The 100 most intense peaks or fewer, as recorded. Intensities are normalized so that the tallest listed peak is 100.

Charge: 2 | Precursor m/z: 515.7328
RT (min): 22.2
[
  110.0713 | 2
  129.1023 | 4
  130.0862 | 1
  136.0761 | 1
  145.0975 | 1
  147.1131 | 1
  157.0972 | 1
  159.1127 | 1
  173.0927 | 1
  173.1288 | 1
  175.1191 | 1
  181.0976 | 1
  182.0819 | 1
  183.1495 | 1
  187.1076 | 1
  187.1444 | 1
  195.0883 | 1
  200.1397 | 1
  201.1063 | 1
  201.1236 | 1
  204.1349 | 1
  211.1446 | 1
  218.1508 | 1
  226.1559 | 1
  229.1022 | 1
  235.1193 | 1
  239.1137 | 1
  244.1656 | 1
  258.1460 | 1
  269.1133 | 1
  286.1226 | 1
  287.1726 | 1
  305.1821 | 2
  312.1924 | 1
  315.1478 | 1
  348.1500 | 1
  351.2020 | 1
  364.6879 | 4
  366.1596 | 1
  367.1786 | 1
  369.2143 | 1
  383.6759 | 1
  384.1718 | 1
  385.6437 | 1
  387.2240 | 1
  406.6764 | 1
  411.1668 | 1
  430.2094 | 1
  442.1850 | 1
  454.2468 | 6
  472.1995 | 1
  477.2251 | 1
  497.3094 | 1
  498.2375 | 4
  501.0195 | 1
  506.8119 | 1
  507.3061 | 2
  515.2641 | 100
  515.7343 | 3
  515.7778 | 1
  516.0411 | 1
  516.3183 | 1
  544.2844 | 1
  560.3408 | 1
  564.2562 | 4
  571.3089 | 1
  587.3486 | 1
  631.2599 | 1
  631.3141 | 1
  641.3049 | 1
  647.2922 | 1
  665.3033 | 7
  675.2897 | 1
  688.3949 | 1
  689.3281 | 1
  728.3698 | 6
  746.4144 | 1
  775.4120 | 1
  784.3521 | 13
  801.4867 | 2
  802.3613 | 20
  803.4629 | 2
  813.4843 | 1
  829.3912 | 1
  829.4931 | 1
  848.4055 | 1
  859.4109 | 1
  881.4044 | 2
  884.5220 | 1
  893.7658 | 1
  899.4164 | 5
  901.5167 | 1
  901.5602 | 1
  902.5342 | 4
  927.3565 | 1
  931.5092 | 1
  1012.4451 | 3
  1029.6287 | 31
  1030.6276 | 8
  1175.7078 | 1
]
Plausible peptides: {"MPHTSGMNR": "99%"}
Mods: none
Elemental formula: C40H67N15O13S2
Precursor mass error: +2.5 ppm
Explained intensity: 22%
Bonds covered: 6 of 8
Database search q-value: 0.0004
Protein match: Forkhead box protein O1 (FOXO1, Q12778)
Position in protein: 546-554
Organism: Homo sapiens
Observed mass: 1029.451 Da
Order not fixed by the main ion series: G6-N8
Labelled peaks: y1 at 175.1191 | y4 at 477.2251 | y4^2+ at 239.1137 | y5 at 564.2562 | y6 at 665.3033 | y7 at 802.3613 | y8 at 899.4164 | b2 at 229.1022 | b3 at 366.1596 | y6-18 at 647.2922 | y7-18 at 784.3521 | y8-18 at 881.4044 | b3-18 at 348.1500 | a2 at 201.1063 | prec^2+ at 515.7343 | imm. H at 110.0713

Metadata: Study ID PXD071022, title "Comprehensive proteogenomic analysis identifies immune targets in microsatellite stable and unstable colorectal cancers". Organism of origin: Homo sapiens. The sample: material: primary tumor tissue (colon); clinical group: colorectal adenocarcinoma; extract: HLA class I peptides (W6/32 immunoprecipitation). No protease step here; the peptides were measured undigested. Acquisition instrument: Orbitrap Ascend.